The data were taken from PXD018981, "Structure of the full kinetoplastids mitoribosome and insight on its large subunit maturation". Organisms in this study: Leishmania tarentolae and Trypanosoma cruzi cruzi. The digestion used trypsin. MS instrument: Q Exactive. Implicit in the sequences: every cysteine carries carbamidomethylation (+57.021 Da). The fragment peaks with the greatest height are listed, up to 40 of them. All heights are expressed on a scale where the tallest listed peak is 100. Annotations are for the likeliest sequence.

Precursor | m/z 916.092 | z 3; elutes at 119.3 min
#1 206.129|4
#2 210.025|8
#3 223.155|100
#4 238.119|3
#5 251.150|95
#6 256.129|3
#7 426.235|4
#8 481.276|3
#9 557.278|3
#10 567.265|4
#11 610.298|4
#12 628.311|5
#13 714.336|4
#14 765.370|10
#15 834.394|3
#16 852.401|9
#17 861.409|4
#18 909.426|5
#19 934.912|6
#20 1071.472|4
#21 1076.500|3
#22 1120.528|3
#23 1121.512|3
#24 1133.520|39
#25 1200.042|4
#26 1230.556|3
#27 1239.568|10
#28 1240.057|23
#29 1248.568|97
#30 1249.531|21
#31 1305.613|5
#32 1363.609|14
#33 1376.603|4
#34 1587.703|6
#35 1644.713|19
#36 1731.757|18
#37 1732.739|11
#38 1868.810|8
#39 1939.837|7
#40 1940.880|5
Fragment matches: y(4) = 567.265 | y(5) +F = 714.336 | y(6) +F = 861.409 | y(8) +SQ = 1076.500 | y(9) +G = 1133.520 | y(10) +N(+0.98) = 1248.568 | y(11) +Q = 1376.603 | y(13) +PN = 1587.703 | y(14) +G = 1644.713 | y(15) +S = 1731.757 | y(16) +H = 1868.810 | y(16)++ = 934.912 | y(17) +A = 1939.837 | y(19)++ +AM = 1071.472 | y(22)++ +GTV = 1200.042 | b(2) +HL = 251.150 | y(10)-H2O = 1230.556 | y(23)-H2O++ = 1239.568 | y(23)-NH3++ = 1240.057 | a(2) = 223.155 | int PGT-H2O = 238.119 | int PGT = 256.129 | int PGTVA = 426.235 | int PGTVAM = 557.278
Match: HLPGTVAMAHSGPNQN(+0.98)GSQFFFNMR - 0.90
Chemical formula: C120H176N36O35S2
Theoretical neutral mass: 2745.2540 Da
Share of listed intensity explained: 81%
Bonds covered: 15 of 24
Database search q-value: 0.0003
Order taken from the database: H1-L2, G4-V6, A7-M8, P13-N14, S18-Q19, F22-R25